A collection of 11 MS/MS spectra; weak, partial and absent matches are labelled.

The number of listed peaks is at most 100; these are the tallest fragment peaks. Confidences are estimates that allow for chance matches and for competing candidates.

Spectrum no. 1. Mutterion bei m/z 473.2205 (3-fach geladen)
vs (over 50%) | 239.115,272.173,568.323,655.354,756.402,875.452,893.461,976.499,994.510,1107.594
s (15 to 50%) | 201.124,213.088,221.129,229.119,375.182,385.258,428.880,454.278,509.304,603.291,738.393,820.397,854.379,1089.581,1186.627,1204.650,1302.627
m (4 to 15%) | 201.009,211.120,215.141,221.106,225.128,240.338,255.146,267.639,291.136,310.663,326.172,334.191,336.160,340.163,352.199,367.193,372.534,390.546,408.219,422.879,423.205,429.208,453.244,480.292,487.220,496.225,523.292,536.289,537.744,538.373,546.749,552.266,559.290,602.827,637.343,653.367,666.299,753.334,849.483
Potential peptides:
  DPLTHTSNS[Phospho]LPR (0.99)
Modified residues: phosphorylation on S9 | Intensity explained: 63% | Protein match: Spastin (SPAST, Q9UBP0)
Peak assignments: 211.120 [TH-CO internal] | 213.088 [b2+] | 215.141 [LT internal] | 221.106 [TH-H2O internal] | 239.115 [TH internal] | 255.146 [y2-NH3+] | 272.173 [y2+] | 326.172 [b3+] | 334.191 [LTH-H2O internal] | 340.163 [THT internal] | 352.199 [LTH internal] | 385.258 [y3+] | 454.278 [y4-H3PO4+] | 487.220 [y8-H2O++] | 496.225 [y8++] | 537.744 [y9-H2O++] | 546.749 [y9++] | 568.323 [y5-H3PO4+] | 602.827 [y11-H3PO4++] | 603.291 [y10++] | 655.354 [y6-H3PO4+] | 666.299 [y5+] | 753.334 [y6+] | 756.402 [y7-H3PO4+] | 854.379 [y7+] | 893.461 [y8-H3PO4+] | 994.510 [y9-H3PO4+] | 1107.594 [y10-H3PO4+] | 1204.650 [y11-H3PO4+] | 1302.627 [y11+]

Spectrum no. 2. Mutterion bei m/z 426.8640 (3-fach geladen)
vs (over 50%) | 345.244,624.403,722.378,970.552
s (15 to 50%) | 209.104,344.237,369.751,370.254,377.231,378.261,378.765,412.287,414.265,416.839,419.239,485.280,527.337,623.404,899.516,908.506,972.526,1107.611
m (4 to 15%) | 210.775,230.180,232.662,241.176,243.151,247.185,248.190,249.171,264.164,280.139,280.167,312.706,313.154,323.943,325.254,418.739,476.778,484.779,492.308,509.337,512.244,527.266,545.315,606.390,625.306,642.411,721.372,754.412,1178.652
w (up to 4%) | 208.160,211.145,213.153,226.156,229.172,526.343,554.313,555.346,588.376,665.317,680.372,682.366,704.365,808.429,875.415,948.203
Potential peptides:
  AHASLM[Oxidation]S[Phospho]PGRR (0.65)
  AHAS[Phospho]LM[Oxidation]SPGRR (0.25)
Too few site-determining ions to place the modification firmly.
Protein match: Protein NPAT (NPAT, Q14207)
Peak assignments, assuming the first: 209.104 [b2+] | 243.151 [y4++] | 280.139 [b3+] | 554.313 [y5-H3PO4+]

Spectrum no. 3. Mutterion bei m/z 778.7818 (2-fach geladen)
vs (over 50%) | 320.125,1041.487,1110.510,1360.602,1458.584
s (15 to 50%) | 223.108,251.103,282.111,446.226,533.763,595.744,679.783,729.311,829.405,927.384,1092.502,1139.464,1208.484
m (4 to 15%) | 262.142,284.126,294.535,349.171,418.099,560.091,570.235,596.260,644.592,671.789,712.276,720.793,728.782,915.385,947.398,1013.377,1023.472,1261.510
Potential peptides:
  SYS[Phospho]PDGKES[Phospho]PSDK (0.98)
Modified residues: phosphorylation on S3 and phosphorylation on S9 | Intensity explained: 41% | Protein match: Matrin-3 (MATR3, P43243)
Peak assignments: 223.108 [a2+] | 251.103 [b2+] | 262.142 [y2+] | 320.125 [b3-H3PO4+] | 349.171 [y3+] | 418.099 [b3+] | 446.226 [y4+] | 570.235 [y10++] | 829.405 [y8-H3PO4+] | 927.384 [y8+] | 1041.487 [y10-H3PO4+] | 1139.464 [y10+] | 1208.484 [y11-H3PO4+]

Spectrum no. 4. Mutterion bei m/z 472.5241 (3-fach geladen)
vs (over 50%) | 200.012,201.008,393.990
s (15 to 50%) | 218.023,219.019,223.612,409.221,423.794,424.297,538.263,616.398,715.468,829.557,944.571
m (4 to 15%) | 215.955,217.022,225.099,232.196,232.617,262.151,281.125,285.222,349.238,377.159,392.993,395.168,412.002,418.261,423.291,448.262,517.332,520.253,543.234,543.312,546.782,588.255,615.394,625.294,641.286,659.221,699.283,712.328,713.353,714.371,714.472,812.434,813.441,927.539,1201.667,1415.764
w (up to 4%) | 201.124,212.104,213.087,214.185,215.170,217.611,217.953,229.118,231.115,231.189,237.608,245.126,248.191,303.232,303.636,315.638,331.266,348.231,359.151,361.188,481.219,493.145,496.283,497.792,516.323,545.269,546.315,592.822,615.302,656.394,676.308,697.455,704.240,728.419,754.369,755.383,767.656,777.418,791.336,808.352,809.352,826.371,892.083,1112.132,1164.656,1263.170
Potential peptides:
  HSS[Phospho]TPNSSEFSR (0.45)
  HSST[Phospho]PNSSEFSR (0.40)
Too few site-determining ions to place the modification firmly.
Protein match: Protein SREK1IP1 (SREK1IP1, Q8N9Q2)
Peak assignments, assuming the first: 225.099 [b2+] | 245.126 [y2-NH3+] | 262.151 [y2+] | 303.636 [b6-H3PO4++] | 395.168 [b4-H3PO4+] | 409.221 [y3+] | 493.145 [b4+] | 520.253 [y4-H2O+] | 538.263 [y4+] | 625.294 [y5+] | 704.240 [b6+] | 712.328 [y6+] | 808.352 [y7-H2O+] | 826.371 [y7+]

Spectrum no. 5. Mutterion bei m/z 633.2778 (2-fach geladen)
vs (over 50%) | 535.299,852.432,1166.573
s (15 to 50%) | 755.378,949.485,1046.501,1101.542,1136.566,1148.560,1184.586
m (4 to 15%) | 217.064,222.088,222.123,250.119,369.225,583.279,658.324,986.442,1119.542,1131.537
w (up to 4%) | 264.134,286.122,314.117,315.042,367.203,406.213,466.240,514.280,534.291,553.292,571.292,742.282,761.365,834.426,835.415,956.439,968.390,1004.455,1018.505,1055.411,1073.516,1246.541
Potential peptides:
  LPSPEPSM[Oxidation]S[Phospho]PK (0.60)
  LPSPEPS[Phospho]M[Oxidation]SPK (0.25)
  LPS[Phospho]PEPSM[Oxidation]SPK (0.05)
Too few site-determining ions to place the modification firmly.
Protein match: Centriolar coiled-coil protein of 110 kDa (CCP110, O43303)
Peak assignments, assuming the first: 314.117 [y5-H2O++] | 742.282 [y6+] | 968.390 [y8+] | 1055.411 [y9+]

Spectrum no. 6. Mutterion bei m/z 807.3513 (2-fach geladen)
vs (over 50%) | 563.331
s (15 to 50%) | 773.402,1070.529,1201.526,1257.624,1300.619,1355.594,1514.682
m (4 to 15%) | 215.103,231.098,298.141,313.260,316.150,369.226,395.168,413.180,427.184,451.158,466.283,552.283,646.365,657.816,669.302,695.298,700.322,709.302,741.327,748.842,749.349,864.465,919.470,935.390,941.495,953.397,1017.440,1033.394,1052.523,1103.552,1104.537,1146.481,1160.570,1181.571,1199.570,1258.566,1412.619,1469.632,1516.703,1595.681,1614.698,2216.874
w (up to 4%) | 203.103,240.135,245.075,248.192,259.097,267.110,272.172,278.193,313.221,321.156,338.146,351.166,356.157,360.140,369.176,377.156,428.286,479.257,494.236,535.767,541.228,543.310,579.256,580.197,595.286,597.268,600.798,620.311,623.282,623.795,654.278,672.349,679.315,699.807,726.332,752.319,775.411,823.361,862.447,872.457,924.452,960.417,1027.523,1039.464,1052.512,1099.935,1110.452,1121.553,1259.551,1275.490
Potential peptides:
  SGGGPGPSGSET[Phospho]PPPPR (0.98)
Modified residues: phosphorylation on T12 | Intensity explained: 46% | Protein match: Inositol-trisphosphate 3-kinase B (ITPKB, P27987)
Peak assignments: 272.172 [y2+] | 338.146 [b5-H2O+] | 356.157 [b5+] | 369.226 [y3+] | 395.168 [b6-H2O+] | 413.180 [b6+] | 466.283 [y4+] | 552.283 [y11-H3PO4++] | 563.331 [y5+] | 579.256 [b8-H2O+] | 597.268 [b8+] | 646.365 [y6-H3PO4+] | 654.278 [b9+] | 657.816 [y14-H3PO4++] | 669.302 [y13-H2O++] | 726.332 [y6-H2O+] | 741.327 [b10+] | 775.411 [y7-H3PO4+] | 862.447 [y8-H3PO4+] | 919.470 [y9-H3PO4+] | 953.397 [b12-H3PO4+] | 960.417 [y8+] | 1017.440 [y9+] | 1103.552 [y11-H3PO4+] | 1160.570 [y12-H3PO4+] | 1201.526 [y11+] | 1257.624 [y13-H3PO4+] | 1258.566 [y12+] | 1355.594 [y13+] | 1412.619 [y14+] | 1469.632 [y15+]

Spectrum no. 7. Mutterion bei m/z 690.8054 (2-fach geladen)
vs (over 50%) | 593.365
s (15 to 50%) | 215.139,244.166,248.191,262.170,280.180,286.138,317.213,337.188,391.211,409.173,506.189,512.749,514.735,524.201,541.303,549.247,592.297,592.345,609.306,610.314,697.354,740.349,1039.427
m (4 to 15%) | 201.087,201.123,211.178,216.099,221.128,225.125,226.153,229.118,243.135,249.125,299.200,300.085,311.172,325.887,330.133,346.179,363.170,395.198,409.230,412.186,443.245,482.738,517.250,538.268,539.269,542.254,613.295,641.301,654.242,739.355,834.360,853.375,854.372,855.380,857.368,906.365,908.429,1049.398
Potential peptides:
  IDGATQSS[Phospho]PAEPK (0.80)
  IDGATQS[Phospho]SPAEPK (0.10)
Too few site-determining ions to place the modification firmly.
Protein match: Leucine-rich repeat flightless-interacting protein 1 (LRRFIP1, Q32MZ4)
Peak assignments, assuming the first: 201.123 [a2+] | 226.153 [y2-H2O+] | 229.118 [b2+] | 244.166 [y2+] | 286.138 [b3+] | 541.303 [y5+] | 610.314 [y6-H3PO4+] | 697.354 [y7-H3PO4+] | 906.365 [y8-NH3+]

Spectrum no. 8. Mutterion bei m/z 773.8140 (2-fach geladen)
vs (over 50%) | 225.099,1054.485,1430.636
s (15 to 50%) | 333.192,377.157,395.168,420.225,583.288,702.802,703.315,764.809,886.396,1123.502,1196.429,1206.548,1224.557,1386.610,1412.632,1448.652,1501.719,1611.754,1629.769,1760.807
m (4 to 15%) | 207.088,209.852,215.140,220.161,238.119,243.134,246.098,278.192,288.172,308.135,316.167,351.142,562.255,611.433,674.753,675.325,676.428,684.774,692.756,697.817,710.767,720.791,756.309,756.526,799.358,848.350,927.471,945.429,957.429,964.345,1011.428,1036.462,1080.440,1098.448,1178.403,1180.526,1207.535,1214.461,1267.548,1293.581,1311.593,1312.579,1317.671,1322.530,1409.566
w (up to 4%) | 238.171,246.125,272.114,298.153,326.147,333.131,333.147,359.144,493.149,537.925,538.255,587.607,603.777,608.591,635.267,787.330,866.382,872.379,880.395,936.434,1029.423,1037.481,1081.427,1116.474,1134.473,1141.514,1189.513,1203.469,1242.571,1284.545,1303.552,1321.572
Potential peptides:
  HSTS[Phospho]PASSEYSWK (0.99)
Modified residues: phosphorylation on S4 | Intensity explained: 41% | Protein match: Tetratricopeptide repeat protein 14 (TTC14, Q96N46)
Peak assignments: 207.088 [b2-H2O+] | 225.099 [b2+] | 298.153 [a3+] | 308.135 [b3-H2O+] | 316.167 [y2-NH3+] | 326.147 [b3+] | 333.192 [y2+] | 395.168 [b4-H3PO4+] | 420.225 [y3+] | 493.149 [b4+] | 562.255 [y10-H3PO4++] | 583.288 [y4+] | 635.267 [PASSEY internal] | 764.809 [prec-H2O++] | 799.358 [y6+] | 886.396 [y7+] | 957.429 [y8+] | 964.345 [b9+] | 1029.423 [b10-H3PO4+] | 1054.485 [y9+] | 1123.502 [y10-H3PO4+] | 1196.429 [b11-H2O+] | 1203.469 [y10-H2O+] | 1224.557 [y11-H3PO4+] | 1311.593 [y12-H3PO4+] | 1322.530 [y11+] | 1409.566 [y12+]

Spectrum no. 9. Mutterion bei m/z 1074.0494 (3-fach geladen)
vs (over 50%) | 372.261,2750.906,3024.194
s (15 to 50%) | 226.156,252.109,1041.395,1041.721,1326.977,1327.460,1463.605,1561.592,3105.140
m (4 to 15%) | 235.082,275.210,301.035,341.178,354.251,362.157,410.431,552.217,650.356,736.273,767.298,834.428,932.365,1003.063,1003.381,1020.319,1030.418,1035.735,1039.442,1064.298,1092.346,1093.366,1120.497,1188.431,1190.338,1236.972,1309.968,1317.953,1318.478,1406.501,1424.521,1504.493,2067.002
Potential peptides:
  HNQGDS[Phospho]DDDVEETHPMDGNDS[Phospho]DYDPKK (0.90)
Modified residues: phosphorylation on S6 and phosphorylation on S21 | Intensity explained: 57% | Protein match: REST corepressor 3 (RCOR3, Q9P2K3)
Peak assignments: 226.156 [PK internal] | 235.082 [b2-NH3+] | 252.109 [b2+] | 275.210 [y2+] | 354.251 [y3-H2O+] | 362.157 [b3-H2O+] | 372.261 [y3+] | 552.217 [b5+] | 650.356 [y5+] | 736.273 [b7-H3PO4+] | 1041.395 [prec-H3PO4+++] | 1041.721 [prec-H3PO4+++ isotope] | 1064.298 [b9+] | 1120.497 [y10-H3PO4+] | 1424.521 [b13-H3PO4+] | 1463.605 [y13-H3PO4+] | 1504.493 [b13-H2O+] | 1561.592 [y13+] | 2750.906 [b24-H3PO4+]

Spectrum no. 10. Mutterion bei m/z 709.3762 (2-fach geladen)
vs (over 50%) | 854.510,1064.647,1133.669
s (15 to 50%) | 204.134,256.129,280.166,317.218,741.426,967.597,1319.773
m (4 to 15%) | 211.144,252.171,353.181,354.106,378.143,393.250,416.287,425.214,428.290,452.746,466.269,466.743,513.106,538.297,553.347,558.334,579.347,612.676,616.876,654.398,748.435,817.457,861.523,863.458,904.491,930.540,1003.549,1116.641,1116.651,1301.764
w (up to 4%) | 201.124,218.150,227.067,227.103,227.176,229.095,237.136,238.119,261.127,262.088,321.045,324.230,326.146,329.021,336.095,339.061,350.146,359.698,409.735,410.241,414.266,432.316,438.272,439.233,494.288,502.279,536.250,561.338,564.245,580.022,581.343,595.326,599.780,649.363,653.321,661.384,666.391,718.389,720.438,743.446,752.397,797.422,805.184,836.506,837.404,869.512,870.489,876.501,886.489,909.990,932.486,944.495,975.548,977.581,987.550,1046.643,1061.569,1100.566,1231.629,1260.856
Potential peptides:
  SVS[Phospho]PLLSTHVLGK (0.95)
Modified residues: phosphorylation on S3 | Intensity explained: 63% | Protein match: Myb/SANT-like DNA-binding domain-containing protein 3 (MSANTD3, Q96H12)
Peak assignments: 201.124 [LS internal] | 204.134 [y2+] | 211.144 [PL internal] | 227.176 [LL internal] | 237.136 [HV internal] | 256.129 [b3-H3PO4+] | 317.218 [y3+] | 324.230 [PLL internal] | 326.146 [STH internal] | 336.095 [b3-H2O+] | 353.181 [b4-H3PO4+] | 354.106 [b3+] | 378.143 [S[Phospho]PL internal] | 416.287 [y4+] | 425.214 [STHV internal] | 439.233 [LSTH internal] | 452.746 [b9-H3PO4++] | 466.269 [b5-H3PO4+] | 502.279 [b10-H3PO4++] | 536.250 [a5+] | 553.347 [y5+] | 564.245 [b5+] | 579.347 [b6-H3PO4+] | 616.876 [y12-H3PO4++] | 649.363 [PLLSTH internal] | 654.398 [y6+] | 741.426 [y7+] | 836.506 [y8-H2O+] | 854.510 [y8+] | 904.491 [b9-H3PO4+] | 967.597 [y9+] | 1046.643 [y10-H2O+] | 1064.647 [y10+] | 1116.641 [b11-H3PO4+] | 1133.669 [y11-H3PO4+]

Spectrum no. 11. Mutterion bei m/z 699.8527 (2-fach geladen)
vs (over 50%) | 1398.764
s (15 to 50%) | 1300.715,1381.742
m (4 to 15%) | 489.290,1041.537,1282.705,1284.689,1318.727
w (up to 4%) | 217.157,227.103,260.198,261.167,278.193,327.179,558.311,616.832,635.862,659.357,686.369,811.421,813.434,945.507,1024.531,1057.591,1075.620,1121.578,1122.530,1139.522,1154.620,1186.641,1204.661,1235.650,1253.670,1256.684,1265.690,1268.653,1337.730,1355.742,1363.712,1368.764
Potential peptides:
  RSTQGVT[Phospho]LTDLK (0.30)
  RST[Phospho]QGVTLTDLK (0.25)
  RSTQGVTLT[Phospho]DLK (0.20)
  RS[Phospho]TQGVTLTDLK (0.10)
Too few site-determining ions to place the modification firmly.
Protein match: Protein phosphatase 1 regulatory subunit 12C (PPP1R12C, Q9BZL4)
Peak assignments, assuming the first: 260.198 [y2+] | 327.179 [b3-H2O+] | 1041.537 [b10-H3PO4+] | 1057.591 [y10-H3PO4+] | 1139.522 [b10+] | 1154.620 [b11-H3PO4+]

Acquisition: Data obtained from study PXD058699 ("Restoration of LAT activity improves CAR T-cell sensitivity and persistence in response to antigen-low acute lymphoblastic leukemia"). The sample was sourced from Homo sapiens. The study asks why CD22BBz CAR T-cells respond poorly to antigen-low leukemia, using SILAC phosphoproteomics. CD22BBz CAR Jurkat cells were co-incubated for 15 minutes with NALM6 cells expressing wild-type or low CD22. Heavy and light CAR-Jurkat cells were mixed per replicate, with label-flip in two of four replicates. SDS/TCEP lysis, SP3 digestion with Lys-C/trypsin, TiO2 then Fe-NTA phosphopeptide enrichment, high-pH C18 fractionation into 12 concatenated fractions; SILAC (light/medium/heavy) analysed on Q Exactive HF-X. The proteins underwent trypsin digestion. Acquisition instrument: Q Exactive HF-X. Fragment m/z values are singly charged equivalents where a charge could be assigned, and as recorded otherwise.